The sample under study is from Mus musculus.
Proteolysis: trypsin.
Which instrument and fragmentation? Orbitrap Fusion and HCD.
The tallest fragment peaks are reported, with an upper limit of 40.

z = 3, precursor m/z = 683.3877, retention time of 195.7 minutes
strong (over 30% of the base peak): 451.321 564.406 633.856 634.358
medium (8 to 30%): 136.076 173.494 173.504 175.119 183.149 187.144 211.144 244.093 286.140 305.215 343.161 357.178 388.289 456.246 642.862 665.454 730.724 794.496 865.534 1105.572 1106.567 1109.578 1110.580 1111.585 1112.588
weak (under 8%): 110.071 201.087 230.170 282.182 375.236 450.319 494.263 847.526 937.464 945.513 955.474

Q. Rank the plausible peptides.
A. IDGAVISESTPIAETIK(+304.21) (99%)

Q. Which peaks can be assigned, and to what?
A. 244.09 -> internal DGA, 282.18 -> internal PIA, 286.14 -> b3, 305.22 -> cleaved tag, 343.16 -> internal DGAV, 357.18 -> b4, 451.32 -> y1, 456.25 -> b5, 564.41 -> y2, 665.45 -> y3, 794.50 -> y4, 847.53 -> y5-H2O, 865.53 -> y5, 955.47 -> b10-H2O

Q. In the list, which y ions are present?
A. y1, y2, y3, y4 and y5.

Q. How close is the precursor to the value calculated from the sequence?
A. Since the calculated m/z is 683.3864, the error works out to +1.9 ppm.